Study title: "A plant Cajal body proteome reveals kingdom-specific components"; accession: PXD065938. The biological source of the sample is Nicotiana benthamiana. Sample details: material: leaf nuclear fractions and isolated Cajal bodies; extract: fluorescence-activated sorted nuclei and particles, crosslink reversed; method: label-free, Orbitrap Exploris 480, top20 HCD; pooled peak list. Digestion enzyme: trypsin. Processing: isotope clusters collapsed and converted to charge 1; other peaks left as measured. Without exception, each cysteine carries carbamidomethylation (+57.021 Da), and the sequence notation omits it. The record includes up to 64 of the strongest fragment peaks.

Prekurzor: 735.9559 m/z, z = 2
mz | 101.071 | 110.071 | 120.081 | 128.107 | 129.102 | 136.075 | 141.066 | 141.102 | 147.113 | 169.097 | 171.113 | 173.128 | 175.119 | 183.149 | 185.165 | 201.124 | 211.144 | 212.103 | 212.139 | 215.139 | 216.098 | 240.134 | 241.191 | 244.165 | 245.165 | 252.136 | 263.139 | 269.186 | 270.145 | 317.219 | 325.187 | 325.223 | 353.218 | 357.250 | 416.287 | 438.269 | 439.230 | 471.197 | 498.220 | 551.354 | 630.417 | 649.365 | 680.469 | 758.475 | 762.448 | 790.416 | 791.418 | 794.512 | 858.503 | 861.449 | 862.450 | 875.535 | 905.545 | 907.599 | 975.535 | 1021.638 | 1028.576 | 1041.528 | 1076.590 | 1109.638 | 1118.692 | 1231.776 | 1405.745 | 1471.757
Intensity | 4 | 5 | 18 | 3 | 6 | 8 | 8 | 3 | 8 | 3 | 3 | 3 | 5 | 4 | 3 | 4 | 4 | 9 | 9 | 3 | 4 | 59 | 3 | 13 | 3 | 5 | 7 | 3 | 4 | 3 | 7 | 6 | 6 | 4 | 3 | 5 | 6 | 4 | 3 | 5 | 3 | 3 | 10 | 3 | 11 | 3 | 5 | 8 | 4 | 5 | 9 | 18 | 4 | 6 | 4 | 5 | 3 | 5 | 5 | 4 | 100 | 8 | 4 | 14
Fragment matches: no ion series assigned
Proposed sequence: no reliable match